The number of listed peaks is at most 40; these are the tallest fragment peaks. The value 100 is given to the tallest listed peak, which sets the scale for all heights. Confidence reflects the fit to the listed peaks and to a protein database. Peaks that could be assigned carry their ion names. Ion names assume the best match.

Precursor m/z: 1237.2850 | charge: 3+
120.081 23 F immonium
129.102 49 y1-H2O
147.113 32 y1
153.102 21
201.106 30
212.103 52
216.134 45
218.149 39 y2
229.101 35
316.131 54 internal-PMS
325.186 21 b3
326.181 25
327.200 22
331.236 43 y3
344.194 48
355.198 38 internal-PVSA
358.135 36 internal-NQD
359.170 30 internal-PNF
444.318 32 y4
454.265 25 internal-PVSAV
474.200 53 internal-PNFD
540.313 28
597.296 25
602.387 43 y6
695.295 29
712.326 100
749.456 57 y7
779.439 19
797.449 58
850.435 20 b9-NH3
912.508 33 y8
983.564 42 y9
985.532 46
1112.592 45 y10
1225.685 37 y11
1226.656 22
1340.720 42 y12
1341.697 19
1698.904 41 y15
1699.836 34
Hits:
- QPVSAVSTPSGQTVNQDPMSPNFDIEAYFSALLAK - fairly high, 90%
Modified residues: none | Formula: C164H253N41O55S | Monoisotopic mass: 3708.7981 Da | Bond coverage: 13 of 34 | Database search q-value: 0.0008 | Protein's organism: Neurospora crassa | Observed mass: 3708.833 Da | Residues the ladder does not order: Q1-V3, S4-S20, P21-F23, S30-A31

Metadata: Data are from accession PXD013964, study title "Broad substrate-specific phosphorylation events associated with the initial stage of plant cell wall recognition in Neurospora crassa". Sampled organism(s): Neurospora crassa. Sample details: strain: FGSC 2489; genotype: wild type; medium: Vogel's salts, pre-grown on 2% sucrose; treatment: glucomannodextrins; dose: 2 mM; time: 2 minute. Digestion: trypsin. Measured on Q Exactive.